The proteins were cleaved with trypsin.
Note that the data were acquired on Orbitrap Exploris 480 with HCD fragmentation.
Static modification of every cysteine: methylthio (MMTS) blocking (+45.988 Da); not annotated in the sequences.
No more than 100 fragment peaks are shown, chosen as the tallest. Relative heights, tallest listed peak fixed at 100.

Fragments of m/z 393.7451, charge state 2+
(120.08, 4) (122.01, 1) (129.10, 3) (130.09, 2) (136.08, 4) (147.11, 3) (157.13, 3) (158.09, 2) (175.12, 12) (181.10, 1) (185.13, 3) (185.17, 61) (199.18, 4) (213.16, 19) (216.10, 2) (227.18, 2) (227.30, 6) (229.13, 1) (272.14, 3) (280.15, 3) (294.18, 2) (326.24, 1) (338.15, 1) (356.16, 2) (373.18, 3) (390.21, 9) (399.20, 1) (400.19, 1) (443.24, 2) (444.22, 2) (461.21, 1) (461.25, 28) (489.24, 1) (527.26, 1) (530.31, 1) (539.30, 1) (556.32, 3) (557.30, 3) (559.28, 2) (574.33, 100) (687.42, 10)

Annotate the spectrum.
157.13: LA-CO internal | 158.09: y1-NH3 | 175.12: y1 | 185.13: LA internal | 185.17: a2 | 199.18: IL-CO internal | 213.16: b2 | 216.10: TN internal | 227.18: IL internal | 272.14: y2-NH3 | 326.24: b3 | 373.18: y3-NH3 | 390.21: y3 | 443.24: y4-H2O | 444.22: y4-NH3 | 461.25: y4 | 556.32: y5-H2O | 557.30: y5-NH3 | 574.33: y5 | 687.42: y6

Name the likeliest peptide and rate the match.
  VILATNR | near certain

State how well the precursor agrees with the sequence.
We calculate m/z 393.7452, so the error is -0.4 ppm.

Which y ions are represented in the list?
y1, y3, y4, y5 and y6.

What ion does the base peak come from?
Peak m/z 574.33 -> y5: the last 5 residues (LATNR), charge 1+.

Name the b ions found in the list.
b2 and b3.